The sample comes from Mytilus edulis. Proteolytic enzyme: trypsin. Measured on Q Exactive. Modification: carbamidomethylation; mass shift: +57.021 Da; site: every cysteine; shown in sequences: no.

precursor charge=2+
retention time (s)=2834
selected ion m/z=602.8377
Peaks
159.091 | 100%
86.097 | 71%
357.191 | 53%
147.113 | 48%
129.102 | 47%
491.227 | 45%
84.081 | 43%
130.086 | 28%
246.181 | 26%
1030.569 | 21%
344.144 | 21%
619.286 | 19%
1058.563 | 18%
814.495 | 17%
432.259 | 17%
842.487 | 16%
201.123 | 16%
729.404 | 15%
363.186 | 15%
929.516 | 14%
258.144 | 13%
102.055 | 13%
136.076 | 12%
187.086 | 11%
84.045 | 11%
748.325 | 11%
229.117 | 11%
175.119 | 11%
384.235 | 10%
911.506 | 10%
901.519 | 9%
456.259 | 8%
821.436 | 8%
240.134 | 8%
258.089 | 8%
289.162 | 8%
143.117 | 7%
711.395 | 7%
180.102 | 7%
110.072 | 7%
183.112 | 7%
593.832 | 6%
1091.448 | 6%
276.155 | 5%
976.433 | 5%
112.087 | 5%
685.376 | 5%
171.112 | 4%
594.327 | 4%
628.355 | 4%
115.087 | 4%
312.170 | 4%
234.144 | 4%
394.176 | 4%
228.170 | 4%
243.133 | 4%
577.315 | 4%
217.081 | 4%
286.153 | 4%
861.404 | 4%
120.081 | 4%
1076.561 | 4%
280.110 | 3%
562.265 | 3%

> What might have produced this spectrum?
  LNRPFTLSEK | secure

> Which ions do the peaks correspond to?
[(147.113, "y1"), (276.155, "y2"), (363.186, "y3"), (577.315, "y5"), (289.162, "y5^2"), (821.436, "y7"), (384.235, "b3"), (628.355, "b5"), (729.404, "b6"), (842.487, "b7"), (929.516, "b8"), (1058.563, "b9"), (129.102, "y1-18"), (130.086, "y1-17"), (258.144, "y2-18"), (711.395, "b6-18"), (911.506, "b8-18"), (456.259, "b8-18^2"), (814.495, "a7"), (901.519, "a8"), (1030.569, "a9"), (593.832, "precursor-18^2"), (594.327, "precursor-17^2"), (84.045, "immonium E-18"), (84.081, "immonium K-17"), (86.097, "immonium L/I"), (102.055, "immonium E"), (112.087, "immonium R-17"), (120.081, "immonium F")]

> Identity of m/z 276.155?
The peak at m/z 276.155 is y2: the last 2 residues (EK), charge 1+.

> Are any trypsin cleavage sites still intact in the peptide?
No missed cleavages.